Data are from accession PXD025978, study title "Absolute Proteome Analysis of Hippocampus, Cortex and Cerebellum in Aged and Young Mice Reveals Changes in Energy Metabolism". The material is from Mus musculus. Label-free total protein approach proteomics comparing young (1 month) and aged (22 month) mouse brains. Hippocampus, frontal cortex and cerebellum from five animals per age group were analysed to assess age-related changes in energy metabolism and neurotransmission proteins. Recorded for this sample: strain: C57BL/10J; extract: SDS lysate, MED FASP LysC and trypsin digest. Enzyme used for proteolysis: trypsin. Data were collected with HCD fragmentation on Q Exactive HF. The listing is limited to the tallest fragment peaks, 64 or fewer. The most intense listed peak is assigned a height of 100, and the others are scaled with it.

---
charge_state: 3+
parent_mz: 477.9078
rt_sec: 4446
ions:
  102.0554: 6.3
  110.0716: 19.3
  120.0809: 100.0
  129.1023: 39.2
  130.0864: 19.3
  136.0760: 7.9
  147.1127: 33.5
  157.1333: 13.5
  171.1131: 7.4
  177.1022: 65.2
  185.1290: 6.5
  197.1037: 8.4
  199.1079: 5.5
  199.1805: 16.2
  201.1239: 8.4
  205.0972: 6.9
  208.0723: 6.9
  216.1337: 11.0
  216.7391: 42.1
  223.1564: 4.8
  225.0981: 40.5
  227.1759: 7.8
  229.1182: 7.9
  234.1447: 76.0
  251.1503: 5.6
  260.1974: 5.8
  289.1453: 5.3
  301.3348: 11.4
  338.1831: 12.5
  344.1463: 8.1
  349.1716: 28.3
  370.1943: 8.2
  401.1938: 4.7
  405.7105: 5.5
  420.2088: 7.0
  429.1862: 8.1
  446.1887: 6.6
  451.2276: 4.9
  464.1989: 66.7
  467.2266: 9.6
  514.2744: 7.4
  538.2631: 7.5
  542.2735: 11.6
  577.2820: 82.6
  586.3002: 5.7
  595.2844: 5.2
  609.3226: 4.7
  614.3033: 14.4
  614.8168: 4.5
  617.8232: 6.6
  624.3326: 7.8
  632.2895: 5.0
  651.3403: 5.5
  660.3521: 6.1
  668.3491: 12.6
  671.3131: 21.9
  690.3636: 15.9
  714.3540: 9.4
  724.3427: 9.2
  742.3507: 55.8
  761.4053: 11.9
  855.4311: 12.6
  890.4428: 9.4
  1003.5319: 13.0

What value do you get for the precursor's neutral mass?
Computed: 1430.702 Da. Method: (m/z − 1.00728) × 3.

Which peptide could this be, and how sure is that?
GFSHLEALLDDSK
Estimated confidence: 0.99

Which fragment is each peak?
102.06 is imm E, 110.07 is imm H, 120.08 is imm F, 129.10 is y1-H2O, 130.09 is y1-NH3, 147.11 is y1, 157.13 is AL-CO internal, 177.10 is a2, 185.13 is AL internal, 197.10 is SH-CO internal, 199.18 is LL-CO internal, 201.12 is LD-CO internal, 205.10 is b2, 216.13 is y2-H2O, 223.16 is HL-CO internal, 225.10 is SH internal, 227.18 is LL internal, 229.12 is LD internal, 234.14 is y2, 251.15 is HL internal, 289.15 is y5++, 338.18 is SHL internal, 344.15 is LDD internal, 349.17 is y3, 401.19 is a4, 429.19 is b4, 446.19 is y4-H2O, 451.23 is HLEA internal, 464.20 is y4, 467.23 is SHLE internal, 514.27 is a5, 542.27 is b5, 577.28 is y5, 671.31 is b6, 690.36 is y6, 714.35 is a7, 724.34 is b7-H2O, 742.35 is b7, 761.41 is y7, 855.43 is b8, 890.44 is y8, 1003.53 is y9

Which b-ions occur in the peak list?
b2, b4, b5, b6, b7 and b8.

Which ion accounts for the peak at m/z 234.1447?
You are looking at y2 at m/z 234.1447, which corresponds to the last 2 residues (SK), charge 1+.